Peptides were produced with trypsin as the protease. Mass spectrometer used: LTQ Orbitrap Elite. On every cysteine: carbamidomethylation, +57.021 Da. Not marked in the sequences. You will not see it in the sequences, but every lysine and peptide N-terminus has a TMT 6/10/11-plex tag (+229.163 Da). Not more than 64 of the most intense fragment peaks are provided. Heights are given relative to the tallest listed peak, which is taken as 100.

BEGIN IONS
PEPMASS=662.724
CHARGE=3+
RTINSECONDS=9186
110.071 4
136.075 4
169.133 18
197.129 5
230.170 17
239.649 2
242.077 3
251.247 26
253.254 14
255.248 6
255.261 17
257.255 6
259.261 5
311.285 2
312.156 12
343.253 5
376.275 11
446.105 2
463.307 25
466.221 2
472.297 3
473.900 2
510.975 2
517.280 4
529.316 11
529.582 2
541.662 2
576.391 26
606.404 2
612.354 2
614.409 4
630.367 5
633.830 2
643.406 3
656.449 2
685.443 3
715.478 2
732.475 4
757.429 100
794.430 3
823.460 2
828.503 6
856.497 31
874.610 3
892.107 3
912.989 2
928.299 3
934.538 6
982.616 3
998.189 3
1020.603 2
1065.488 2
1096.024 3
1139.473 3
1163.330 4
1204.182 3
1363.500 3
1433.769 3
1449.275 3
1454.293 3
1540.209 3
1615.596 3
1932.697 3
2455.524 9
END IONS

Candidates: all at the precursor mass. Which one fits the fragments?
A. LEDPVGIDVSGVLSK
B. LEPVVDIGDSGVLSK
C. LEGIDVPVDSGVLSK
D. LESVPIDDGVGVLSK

Candidate C.

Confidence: very high, 99%
Explained peaks:
- y1 +K, 376.28
- y2 +S, 463.31
- y3 +L, 576.39
- y5 +GV, 732.48
- y7 +DS, 934.54
- b1 +L, 343.25
- b2 +E, 472.30
- b3 +G, 529.32
- b5 +ID, 757.43
- b6 +V, 856.50
- a6, 828.50
- int. VP-CO, 169.13
- int. VP, 197.13
- int. DVP, 312.16
- intact tag, 230.17